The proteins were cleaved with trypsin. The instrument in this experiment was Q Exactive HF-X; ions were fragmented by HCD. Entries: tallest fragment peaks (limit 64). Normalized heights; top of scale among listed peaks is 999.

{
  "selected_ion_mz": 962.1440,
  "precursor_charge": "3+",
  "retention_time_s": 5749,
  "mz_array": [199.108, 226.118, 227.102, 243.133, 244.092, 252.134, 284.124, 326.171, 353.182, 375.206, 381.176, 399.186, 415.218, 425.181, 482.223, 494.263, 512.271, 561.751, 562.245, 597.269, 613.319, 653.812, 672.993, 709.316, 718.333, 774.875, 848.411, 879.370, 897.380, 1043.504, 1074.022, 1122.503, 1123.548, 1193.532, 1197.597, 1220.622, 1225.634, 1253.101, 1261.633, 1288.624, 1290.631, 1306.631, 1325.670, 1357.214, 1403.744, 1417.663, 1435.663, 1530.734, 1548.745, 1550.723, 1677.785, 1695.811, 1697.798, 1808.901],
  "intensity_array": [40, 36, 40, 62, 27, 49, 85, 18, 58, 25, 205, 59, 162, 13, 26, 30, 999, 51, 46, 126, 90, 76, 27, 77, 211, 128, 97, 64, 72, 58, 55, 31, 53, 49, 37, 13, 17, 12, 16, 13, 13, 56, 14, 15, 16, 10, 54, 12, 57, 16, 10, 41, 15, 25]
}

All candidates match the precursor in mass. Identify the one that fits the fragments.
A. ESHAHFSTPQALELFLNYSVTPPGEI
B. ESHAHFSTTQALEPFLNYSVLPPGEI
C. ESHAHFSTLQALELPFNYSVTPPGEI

A: ESHAHFSTPQALELFLNYSVTPPGEI. The matched b and y ions number 18 for A, 6 for B and 9 for C.

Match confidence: very strong
Ion assignments: 199.108 internal-TP | 226.118 internal-PQ | 243.133 y(2)-H2O | 252.134 internal-PPG | 284.124 internal-PGE | 353.182 internal-TPPG | 381.176 internal-PPGE | 415.218 y(4) | 425.181 b(4) | 494.263 y(5)-H2O | 512.271 y(5) | 561.751 b(10)²⁺ | 597.269 b(11)²⁺ | 613.319 y(6) | 653.812 b(12)²⁺ | 718.333 b(13)²⁺ | 774.875 b(14)²⁺ | 848.411 b(15)²⁺ | 879.370 b(8)-H2O | 897.380 b(8) | 1043.504 b(18)²⁺ | 1122.503 b(10) | 1193.532 b(11) | 1325.670 y(24)-H2O²⁺ | 1435.663 b(13) | 1530.734 b(14)-H2O | 1548.745 b(14) | 1695.811 b(15) | 1808.901 b(16)